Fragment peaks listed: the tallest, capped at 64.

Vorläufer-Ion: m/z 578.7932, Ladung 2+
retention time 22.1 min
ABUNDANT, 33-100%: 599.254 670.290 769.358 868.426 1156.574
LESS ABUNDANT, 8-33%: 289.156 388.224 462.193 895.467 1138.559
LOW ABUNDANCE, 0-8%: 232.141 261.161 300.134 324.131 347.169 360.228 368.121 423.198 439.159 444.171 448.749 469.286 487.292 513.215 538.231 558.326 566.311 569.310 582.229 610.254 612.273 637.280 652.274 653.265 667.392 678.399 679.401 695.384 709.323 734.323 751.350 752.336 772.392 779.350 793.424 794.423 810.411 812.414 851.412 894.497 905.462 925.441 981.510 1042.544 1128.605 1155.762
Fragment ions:
232.141 → y2 +GR
347.169 → y3 +D
462.193 → y4 +D
599.254 → y5 +H
300.134 → y5++
670.290 → y6 +A
769.358 → y7 +V
868.426 → y8 +V
981.510 → y9 +L
289.156 → b2 +(fo)-FL
388.224 → b3 +V
487.292 → b4 +V
558.326 → b5 +A
695.384 → b6 +H
810.411 → b7 +D
925.441 → b8 +D
582.229 → y5-NH3
652.274 → y6-H2O
653.265 → y6-NH3
751.350 → y7-H2O
752.336 → y7-NH3
851.412 → y8-NH3
469.286 → b4-H2O
261.161 → a2
360.228 → a3
667.392 → a6
1156.574 → precursor
324.131 → int(AHD)
368.121 → int(HDD)
423.198 → int(VAHD)
439.159 → int(AHDD)
Best hit: (fo)-FLVVAHDDGR
P(correct): 80%
Neutral mass: 1155.572 Da

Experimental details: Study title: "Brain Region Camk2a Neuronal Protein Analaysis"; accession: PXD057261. Organism: Mus musculus. Recorded for this sample: extract: BONCAT-labelled protein enrichment (DBCO beads). Protease for the digest: trypsin. Measurements were performed with timsTOF Pro as the instrument.